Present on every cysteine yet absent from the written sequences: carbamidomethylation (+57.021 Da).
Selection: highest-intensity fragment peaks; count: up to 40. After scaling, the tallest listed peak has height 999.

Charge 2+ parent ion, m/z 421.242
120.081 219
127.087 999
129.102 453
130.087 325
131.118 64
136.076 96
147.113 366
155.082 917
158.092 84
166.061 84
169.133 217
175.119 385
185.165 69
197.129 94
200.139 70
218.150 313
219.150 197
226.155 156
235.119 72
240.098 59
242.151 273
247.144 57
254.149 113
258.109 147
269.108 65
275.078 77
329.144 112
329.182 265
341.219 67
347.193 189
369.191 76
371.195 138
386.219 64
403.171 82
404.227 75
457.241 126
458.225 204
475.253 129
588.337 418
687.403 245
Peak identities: 127.087 (a2), 129.102 (y1-H2O), 130.087 (y1-NH3), 147.113 (y1), 155.082 (b2), 169.133 (internal PV-CO), 197.129 (internal PV), 200.139 (y2-H2O), 218.150 (y2), 226.155 (a3), 240.098 (internal QE-H2O), 242.151 (internal LQ), 254.149 (b3), 258.109 (internal QE), 329.144 (internal QEA), 329.182 (y3-H2O), 341.219 (internal VLQ), 347.193 (y3), 371.195 (internal LQE), 457.241 (y4-H2O), 458.225 (y4-NH3), 475.253 (y4), 588.337 (y5), 687.403 (y6)
Rank 1: GPVLQEAK (prob. 99%)
Molecular formula: C37H64N10O12; Theoretical neutral mass: 840.4705 Da; Matched intensity: 78%; Cleavages seen: 6 of 7; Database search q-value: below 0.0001; Source protein: Glutamate-pyruvate aminotransferase AlaA (PMI1765, B4EZD3); Residues: 19-26; Stretches of unproven order: G1-P2

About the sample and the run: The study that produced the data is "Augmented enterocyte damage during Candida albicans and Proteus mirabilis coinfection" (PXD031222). Organisms in this study: Candida albicans and Proteus mirabilis HI4320. Sample conditions: strain: HI4320; medium: KBM cell culture medium; treatment: none (unconditioned medium); time: 5 h. Peptides were generated by digestion with trypsin. Instrument of acquisition: Q Exactive HF.